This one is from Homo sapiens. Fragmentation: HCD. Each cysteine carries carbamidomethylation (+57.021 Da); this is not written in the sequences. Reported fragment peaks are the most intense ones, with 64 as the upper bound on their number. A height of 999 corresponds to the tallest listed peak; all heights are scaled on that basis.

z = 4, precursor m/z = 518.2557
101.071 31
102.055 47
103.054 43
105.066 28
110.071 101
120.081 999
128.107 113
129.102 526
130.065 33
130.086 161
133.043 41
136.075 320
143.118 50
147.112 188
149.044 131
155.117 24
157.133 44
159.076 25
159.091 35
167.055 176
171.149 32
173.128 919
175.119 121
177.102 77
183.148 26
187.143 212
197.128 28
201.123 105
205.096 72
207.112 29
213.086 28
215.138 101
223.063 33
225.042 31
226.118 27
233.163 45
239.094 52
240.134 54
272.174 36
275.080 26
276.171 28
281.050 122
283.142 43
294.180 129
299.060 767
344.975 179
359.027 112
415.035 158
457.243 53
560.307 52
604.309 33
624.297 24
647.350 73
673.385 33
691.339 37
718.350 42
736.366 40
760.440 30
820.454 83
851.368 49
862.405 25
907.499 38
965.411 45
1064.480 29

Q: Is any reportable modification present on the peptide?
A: The answer is no.

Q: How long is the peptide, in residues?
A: Length: 17 residues.

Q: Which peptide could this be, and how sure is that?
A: SIFGTEKDKVNCSFYFK
Certainty: 99%
Runners-up: none in contention

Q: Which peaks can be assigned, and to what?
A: 102.06 (imm. E), 120.08 (imm. F), 129.10 (y1-H2O), 130.09 (y1-NH3), 133.04 (imm. C(cam)), 136.08 (imm. Y), 147.11 (y1), 159.08 (internal-GT), 173.13 (a2), 177.10 (internal-FG-CO), 201.12 (b2), 205.10 (internal-FG), 275.08 (internal-NC), 276.17 (y2-H2O), 294.18 (y2), 457.24 (y3), 604.31 (y4), 691.34 (y5), 718.35 (y11 2+), 851.37 (y6), 965.41 (y7), 1064.48 (y8)

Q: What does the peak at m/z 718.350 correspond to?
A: m/z 718.350 is y11 2+: the last 11 residues (KDKVNCSFYFK), charge 2+.

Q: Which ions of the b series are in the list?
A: b2.

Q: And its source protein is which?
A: Splicing factor U2AF 35 kDa subunit (U2AF1, Q01081), residues 7 to 23; number of other genes with the same peptide: 1.